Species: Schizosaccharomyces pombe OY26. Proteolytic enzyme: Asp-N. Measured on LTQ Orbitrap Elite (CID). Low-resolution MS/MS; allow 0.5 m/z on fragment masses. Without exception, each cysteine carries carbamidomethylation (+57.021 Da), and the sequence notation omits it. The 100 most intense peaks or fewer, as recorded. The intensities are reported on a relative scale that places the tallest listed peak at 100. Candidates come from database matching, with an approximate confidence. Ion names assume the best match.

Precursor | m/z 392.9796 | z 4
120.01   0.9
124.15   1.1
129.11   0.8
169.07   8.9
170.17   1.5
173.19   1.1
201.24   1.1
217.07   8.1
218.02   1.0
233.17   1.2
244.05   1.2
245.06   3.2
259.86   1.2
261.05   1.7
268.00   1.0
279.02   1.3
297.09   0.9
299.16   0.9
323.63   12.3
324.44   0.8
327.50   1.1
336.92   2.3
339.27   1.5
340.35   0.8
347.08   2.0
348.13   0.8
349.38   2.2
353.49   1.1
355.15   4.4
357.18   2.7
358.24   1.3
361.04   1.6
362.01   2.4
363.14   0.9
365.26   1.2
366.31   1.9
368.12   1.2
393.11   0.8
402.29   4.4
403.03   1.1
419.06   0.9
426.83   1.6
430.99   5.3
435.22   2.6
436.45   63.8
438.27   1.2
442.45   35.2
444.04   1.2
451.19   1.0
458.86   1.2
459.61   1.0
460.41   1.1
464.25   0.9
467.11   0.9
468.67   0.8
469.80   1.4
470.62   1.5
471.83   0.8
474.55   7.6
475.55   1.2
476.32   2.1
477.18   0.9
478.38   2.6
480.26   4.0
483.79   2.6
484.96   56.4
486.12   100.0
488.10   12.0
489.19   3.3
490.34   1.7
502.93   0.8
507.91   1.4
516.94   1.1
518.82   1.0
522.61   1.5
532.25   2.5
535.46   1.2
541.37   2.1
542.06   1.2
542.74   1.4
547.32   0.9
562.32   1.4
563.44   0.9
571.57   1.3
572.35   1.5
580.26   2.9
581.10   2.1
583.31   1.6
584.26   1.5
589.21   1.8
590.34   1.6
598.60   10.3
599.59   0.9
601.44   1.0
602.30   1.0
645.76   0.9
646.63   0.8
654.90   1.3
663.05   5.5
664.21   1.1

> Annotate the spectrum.
436.45 y7^2, 484.96 y8^2 +P, 323.63 y8^3, 541.37 y9^2 +L, 598.60 y10^2 +N, 663.05 y11^2 +E, 442.45 y11^3, 486.12 y12^3 +M, 245.06 b2 +LM, 488.10 b4 +EN, 217.07 a2, 489.19 b4 isotope

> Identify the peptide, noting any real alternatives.
LMENLPAKHKLKF
Match probability: 99%